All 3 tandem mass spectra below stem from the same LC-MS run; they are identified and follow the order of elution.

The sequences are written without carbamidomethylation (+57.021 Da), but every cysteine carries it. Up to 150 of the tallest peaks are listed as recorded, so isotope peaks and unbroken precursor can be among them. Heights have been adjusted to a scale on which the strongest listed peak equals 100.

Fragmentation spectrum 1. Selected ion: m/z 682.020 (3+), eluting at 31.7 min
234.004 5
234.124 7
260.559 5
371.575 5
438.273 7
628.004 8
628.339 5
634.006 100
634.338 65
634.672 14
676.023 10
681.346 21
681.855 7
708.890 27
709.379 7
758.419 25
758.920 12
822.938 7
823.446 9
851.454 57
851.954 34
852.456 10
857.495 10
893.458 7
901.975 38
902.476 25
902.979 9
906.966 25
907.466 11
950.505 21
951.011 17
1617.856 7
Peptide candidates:
1. GSPTGEVTFDEVRVPIANR | very likely, 90%
Theoretical neutral mass: 2043.0385 Da; Bond coverage: 6 of 18; Order not shown by the fragments: G1-S2, T8-R19
Peaks accounted for:
634.006	y17+++
634.338	y17+++ iso1
634.672	y17+++ iso2
676.023	p-H2O+++
708.890	y12++
758.419	y13++
758.920	y13++ iso1
822.938	y14++
823.446	y14++ iso1
851.454	y15++
851.954	y15++ iso1
852.456	y15++ iso2
893.458	y16-NH3++
901.975	y16++
902.476	y16++ iso1
902.979	y16++ iso2
950.505	y17++
951.011	y17++ iso1

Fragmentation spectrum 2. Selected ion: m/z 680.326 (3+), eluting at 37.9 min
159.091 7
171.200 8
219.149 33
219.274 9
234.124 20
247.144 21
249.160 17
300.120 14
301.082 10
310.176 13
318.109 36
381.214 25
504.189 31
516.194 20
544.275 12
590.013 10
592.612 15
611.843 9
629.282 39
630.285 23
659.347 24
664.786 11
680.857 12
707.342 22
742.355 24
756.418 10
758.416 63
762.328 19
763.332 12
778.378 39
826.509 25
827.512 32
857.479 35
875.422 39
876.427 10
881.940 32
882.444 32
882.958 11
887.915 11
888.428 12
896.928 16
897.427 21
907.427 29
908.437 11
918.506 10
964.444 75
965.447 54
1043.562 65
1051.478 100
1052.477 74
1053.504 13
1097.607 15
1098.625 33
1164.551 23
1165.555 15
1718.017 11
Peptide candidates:
1. VFPSDSELLSGEAYYAYK | near certain, 99%
Theoretical neutral mass: 2037.9571 Da; Bond coverage: 11 of 17; Order not shown by the fragments: V1-F2, P3-E7, Y17-K18
Peaks accounted for:
219.149	a2+
247.144	b2+
300.120	internal-PSD
310.176	y2+
381.214	y3+
516.194	internal-PSDSE
544.275	y4+
629.282	internal-PSDSEL
630.285	internal-PSDSEL iso1
707.342	y5+
762.328	b7+
763.332	b7+ iso1
778.378	y6+
875.422	b8+
876.427	b8+ iso1
887.915	y16-H2O++
896.928	y16++
897.427	y16++ iso1
907.427	y7+
908.437	y7+ iso1
964.444	y8+
965.447	y8+ iso1
1051.478	y9+
1052.477	y9+ iso1
1164.551	y10+
1165.555	y10+ iso1

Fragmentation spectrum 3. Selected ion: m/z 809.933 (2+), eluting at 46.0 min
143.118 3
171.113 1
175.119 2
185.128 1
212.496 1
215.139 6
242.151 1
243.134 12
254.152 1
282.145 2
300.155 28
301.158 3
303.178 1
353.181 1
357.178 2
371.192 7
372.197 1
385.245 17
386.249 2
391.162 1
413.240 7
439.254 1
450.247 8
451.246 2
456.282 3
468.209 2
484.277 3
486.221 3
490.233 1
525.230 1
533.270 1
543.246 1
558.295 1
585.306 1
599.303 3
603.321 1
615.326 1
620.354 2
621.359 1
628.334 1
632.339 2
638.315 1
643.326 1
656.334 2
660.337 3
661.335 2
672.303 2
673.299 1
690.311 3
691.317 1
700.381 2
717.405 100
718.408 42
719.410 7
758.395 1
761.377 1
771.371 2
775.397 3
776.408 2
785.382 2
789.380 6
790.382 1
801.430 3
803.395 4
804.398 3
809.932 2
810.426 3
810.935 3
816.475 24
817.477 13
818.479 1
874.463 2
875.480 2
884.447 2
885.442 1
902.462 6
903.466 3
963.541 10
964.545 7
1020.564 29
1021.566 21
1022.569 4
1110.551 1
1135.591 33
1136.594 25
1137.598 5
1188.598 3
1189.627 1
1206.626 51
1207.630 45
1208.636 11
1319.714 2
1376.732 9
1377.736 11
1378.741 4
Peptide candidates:
1. IEGIADGFVPGIFQR | near certain, 99%
Theoretical neutral mass: 1617.8515 Da; Bond coverage: 12 of 14; Order not shown by the fragments: I1-E2, G11-I12
Peaks accounted for:
143.118	internal-GI-CO
171.113	internal-GI
175.119	y1+
185.128	internal-IA
215.139	a2+
242.151	internal-GIA
243.134	b2+
254.152	internal-VPG
282.145	b3-H2O+
300.155	b3+
301.158	b3+ iso1
303.178	y2+
357.178	internal-GIAD
371.192	internal-EGIA
372.197	internal-EGIA iso1
385.245	a4+
386.249	a4+ iso1
391.162	internal-ADGF
413.240	b4+
450.247	y3+
451.246	y3+ iso1
456.282	a5+
484.277	b5+
599.303	b6+
603.321	y5-NH3+
620.354	y5+
621.359	y5+ iso1
638.315	b7-H2O+
700.381	y6-NH3+
717.405	y6+
718.408	y6+ iso1
719.410	y6+ iso2
775.397	a8+
776.408	a8+ iso1
785.382	b8-H2O+
803.395	b8+
804.398	b8+ iso1
809.932	p++
816.475	y7+
817.477	y7+ iso1
818.479	y7+ iso2
874.463	a9+
884.447	b9-H2O+
885.442	b9-H2O+ iso1
902.462	b9+
903.466	b9+ iso1
963.541	y8+
964.545	y8+ iso1
1020.564	y9+
1021.566	y9+ iso1
1022.569	y9+ iso2
1135.591	y10+
1136.594	y10+ iso1
1137.598	y10+ iso2
1206.626	y11+
1207.630	y11+ iso1
1208.636	y11+ iso2
1319.714	y12+
1376.732	y13+
1377.736	y13+ iso1
1378.741	y13+ iso2

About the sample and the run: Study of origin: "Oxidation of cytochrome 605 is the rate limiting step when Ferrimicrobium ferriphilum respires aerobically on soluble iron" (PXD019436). The sample material stems from Ferrimicrobium acidiphilum DSM 19497. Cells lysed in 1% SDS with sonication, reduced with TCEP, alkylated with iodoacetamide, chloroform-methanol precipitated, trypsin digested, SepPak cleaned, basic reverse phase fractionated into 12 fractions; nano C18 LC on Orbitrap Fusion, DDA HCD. Sample details: strain: DSM 19497; material: cells. Proteins were subjected to digestion with trypsin. Instrument: Orbitrap Fusion (fragmentation by HCD).